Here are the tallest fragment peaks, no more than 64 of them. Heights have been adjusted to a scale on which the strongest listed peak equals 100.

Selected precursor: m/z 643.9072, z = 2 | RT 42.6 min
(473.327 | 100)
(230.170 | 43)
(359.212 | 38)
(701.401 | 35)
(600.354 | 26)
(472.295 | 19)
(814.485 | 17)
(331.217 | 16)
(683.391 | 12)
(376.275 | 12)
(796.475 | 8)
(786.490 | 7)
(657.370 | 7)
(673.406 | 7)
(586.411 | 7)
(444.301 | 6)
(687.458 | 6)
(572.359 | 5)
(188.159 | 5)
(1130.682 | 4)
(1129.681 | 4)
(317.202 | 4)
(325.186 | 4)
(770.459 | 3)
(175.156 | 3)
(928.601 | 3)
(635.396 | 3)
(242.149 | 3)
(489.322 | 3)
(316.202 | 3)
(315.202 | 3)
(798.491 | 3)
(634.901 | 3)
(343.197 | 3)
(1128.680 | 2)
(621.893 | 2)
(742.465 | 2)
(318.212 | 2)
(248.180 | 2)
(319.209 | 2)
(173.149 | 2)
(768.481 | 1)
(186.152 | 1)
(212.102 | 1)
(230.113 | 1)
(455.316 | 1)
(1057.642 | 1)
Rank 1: [+229.1629]-ELQTIPK[+229.1629] [0.99]
Modified residues: a TMT 6/10/11-plex tag on the N-terminus and a TMT 6/10/11-plex tag on K7 | Matched intensity: 88% | Bond coverage: 6 of 6 | Precursor neutral mass: 1285.800 Da | Residues the ladder does not order: none
Explained peaks: 212.102 (int QT-H2O), 230.113 (int QT), 230.170 (tag ion), 242.149 (int LQ), 325.186 (int LQT-H2O), 331.217 (a1+), 343.197 (int LQT), 359.212 (b1+), 376.275 (y1+), 444.301 (a2+), 455.316 (y2-H2O+), 472.295 (b2+), 473.327 (y2+), 572.359 (a3+), 586.411 (y3+), 600.354 (b3+), 634.901 (precursor-H2O++), 635.396 (precursor-NH3++), 673.406 (a4+), 683.391 (b4-H2O+), 687.458 (y4+), 701.401 (b4+), 786.490 (a5+), 796.475 (b5-H2O+), 798.491 (y5-NH3+), 814.485 (b5+), 928.601 (y6+)

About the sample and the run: The protease here was trypsin.